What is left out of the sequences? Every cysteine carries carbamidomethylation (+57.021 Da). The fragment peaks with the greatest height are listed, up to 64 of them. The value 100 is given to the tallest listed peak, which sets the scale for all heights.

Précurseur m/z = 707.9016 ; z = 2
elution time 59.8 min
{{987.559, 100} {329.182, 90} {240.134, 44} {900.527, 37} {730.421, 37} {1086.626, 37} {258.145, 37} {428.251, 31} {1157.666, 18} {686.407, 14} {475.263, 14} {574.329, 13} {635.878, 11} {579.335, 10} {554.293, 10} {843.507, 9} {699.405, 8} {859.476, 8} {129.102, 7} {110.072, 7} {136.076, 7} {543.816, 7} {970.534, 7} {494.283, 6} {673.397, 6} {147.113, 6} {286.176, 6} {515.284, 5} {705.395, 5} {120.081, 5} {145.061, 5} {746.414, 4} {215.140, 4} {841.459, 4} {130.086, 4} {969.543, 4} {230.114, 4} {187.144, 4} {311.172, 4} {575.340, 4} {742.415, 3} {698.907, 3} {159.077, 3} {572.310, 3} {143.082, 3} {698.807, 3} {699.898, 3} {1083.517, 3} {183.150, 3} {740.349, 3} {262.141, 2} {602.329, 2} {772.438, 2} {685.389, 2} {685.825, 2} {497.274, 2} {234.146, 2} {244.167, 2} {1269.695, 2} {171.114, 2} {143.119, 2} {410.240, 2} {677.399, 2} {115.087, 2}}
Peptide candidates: {"[Carbamyl]-TLAVSGLGVVGRDK": "highly likely"}
Modifications: carbamylation on the N-terminus | Chemical formula: C60H107N19O20 | Calculated mass: 1413.7940 Da | Precursor mass error: -3.8 ppm | Intensity explained: 82% | Source protein: DNA topoisomerase 2-alpha (TOP2A, P11388) | Protein positions: 467-480 | Order not shown by the fragments: G11-R12
Interpreted peaks: {"y(1)-H2O+": 129.102, "y(1)-NH3+": 130.086, "int. AV-CO": 143.119, "b(1)+": 145.061, "y(1)+": 147.113, "int. AV": 171.114, "b(2)-H2O+": 240.134, "b(2)+": 258.145, "y(2)+": 262.141, "b(3)-H2O+": 311.172, "b(3)+": 329.182, "b(4)-H2O+": 410.240, "b(4)+": 428.251, "y(4)+": 475.263, "y(10)++": 494.283, "b(5)-H2O+": 497.274, "b(5)+": 515.284, "y(11)++": 543.816, "b(6)-H2O+": 554.293, "b(6)+": 572.310, "y(5)+": 574.329, "y(12)++": 579.335, "y(13)++": 635.878, "y(6)+": 673.397, "b(7)+": 685.389, "y(7)+": 730.421, "b(8)+": 742.415, "y(8)+": 843.507, "y(9)+": 900.527, "y(10)-H2O+": 969.543, "y(10)-NH3+": 970.534, "y(10)+": 987.559, "y(11)+": 1086.626, "y(12)+": 1157.666}

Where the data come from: Sample species: Homo sapiens. Sample conditions: strain: U2OS; treatment: hydroxyurea; time: 24 h; extract: His10-SUMO-2 conjugate purification (denaturing). The digestion used trypsin. Fragmentation technique: HCD.